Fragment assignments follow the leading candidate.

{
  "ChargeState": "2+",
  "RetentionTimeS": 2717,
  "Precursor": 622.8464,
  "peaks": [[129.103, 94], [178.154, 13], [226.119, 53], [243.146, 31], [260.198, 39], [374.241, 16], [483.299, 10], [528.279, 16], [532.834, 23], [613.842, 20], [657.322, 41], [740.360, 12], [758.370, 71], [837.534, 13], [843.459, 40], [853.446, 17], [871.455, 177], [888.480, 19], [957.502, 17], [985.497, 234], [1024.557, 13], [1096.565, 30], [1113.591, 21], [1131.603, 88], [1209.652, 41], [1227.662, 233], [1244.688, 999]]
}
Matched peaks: y2 at 260.198 | y3 at 374.241 | b4 at 528.279 | prec-H2O++ at 613.842 | b5 at 657.322 | b6-H2O at 740.360 | b6 at 758.370 | a7 at 843.459 | b7-H2O at 853.446 | b7 at 871.455 | a8 at 957.502 | b8 at 985.497 | b9-NH3 at 1096.565 | b9 at 1113.591 | prec at 1244.688
Top candidate: RELEETLNKI
Reliability: 0.99
Mods: none; Molecular formula: C53H93N15O19; Theoretical neutral mass: 1243.6772 Da; Precursor error: +0.8 ppm; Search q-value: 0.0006; Source protein: CLIP-associating protein 2 (CLASP2, O75122); Position in protein: 86-95; Order not fixed by the main ion series: R1-E4

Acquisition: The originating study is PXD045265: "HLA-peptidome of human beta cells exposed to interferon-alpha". Sample source (organism): Homo sapiens. Immunopeptidomics of the human ECN90 beta-cell line, resting or exposed to interferon-alpha, to see how the cytokine changes the HLA class I peptide repertoire. Only interferon-alpha-treated runs are present in this subset, with biological replicates split into odd and even HPLC fractions. Sample details: strain: ECN90 beta-cell line; material: pancreatic beta cells; treatment: interferon-alpha; fraction: odd HPLC fractions pool. The samples were not digested with a protease. Mass spectrometer used: Q Exactive HF.